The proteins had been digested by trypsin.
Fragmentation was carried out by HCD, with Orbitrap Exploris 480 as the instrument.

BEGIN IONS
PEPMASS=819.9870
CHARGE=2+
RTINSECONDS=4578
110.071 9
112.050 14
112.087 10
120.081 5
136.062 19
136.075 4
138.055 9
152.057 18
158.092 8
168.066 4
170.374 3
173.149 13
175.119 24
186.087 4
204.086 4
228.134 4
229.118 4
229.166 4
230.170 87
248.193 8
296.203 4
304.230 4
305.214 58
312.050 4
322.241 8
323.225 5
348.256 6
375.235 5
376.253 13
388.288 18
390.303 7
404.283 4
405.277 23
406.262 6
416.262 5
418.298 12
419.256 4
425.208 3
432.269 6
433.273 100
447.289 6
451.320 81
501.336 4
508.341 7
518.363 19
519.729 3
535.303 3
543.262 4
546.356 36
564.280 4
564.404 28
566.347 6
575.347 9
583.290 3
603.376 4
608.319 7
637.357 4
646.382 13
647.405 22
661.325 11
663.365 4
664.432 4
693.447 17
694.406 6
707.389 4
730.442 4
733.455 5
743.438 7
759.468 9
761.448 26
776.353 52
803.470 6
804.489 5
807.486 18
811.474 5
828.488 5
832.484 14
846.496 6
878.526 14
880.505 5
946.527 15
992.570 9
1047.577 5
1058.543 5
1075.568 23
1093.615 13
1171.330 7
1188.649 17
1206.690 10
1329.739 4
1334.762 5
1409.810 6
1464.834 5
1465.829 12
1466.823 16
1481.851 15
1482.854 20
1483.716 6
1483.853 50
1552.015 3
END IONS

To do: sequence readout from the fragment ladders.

Precursor: m/z 819.9870; charge: 2+; neutral mass: 1637.959 Da.

y series, C-terminal residue first, counted from water plus a proton (19.018):
y1 451.320: +432.302 = K(+304.21)
y2 564.404: +113.084 = L/I
y3 693.447: +129.043 = E
y4 807.486: +114.039 = N
y5 878.526: +71.040 = A
y6 992.570: +114.044 = N
y7 1093.615: +101.045 = T
y8 1206.690: +113.075 = L/I
Delta mass, final y ion to intact peptide (MH+): 432.28 = Q with the terminal +304.21

In the b series, reading runs from the N-terminus and begins at a proton (1.007):
b1 433.273: +432.266 = Q with the terminal +304.21
b2 546.356: +113.083 = L/I
b3 647.405: +101.049 = T
b4 761.448: +114.043 = N
b5 832.484: +71.036 = A
b6 946.527: +114.043 = N
b7 1075.568: +129.041 = E
b8 1188.649: +113.081 = L/I
End of the b ladder to MH+ - H2O: 432.31 = K(+304.21)

It matches (tmtpro)-QITNANELK(tmtpro), which is 1637.960 Da by calculation. Note that the steps do not separate L from I.

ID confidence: confident, 99%
Interpreted peaks: 305.214 whole tag; 405.277 a1; 433.273 b1; 451.320 y1; 518.363 a2; 546.356 b2; 564.404 y2; 647.405 b3; 693.447 y3; 733.455 a4; 743.438 b4-H2O; 761.448 b4; 804.489 a5; 807.486 y4; 811.474 precursor-NH3(2+); 832.484 b5; 878.526 y5; 946.527 b6; 992.570 y6; 1047.577 a7; 1058.543 b7-NH3; 1075.568 b7; 1093.615 y7; 1188.649 b8; 1206.690 y8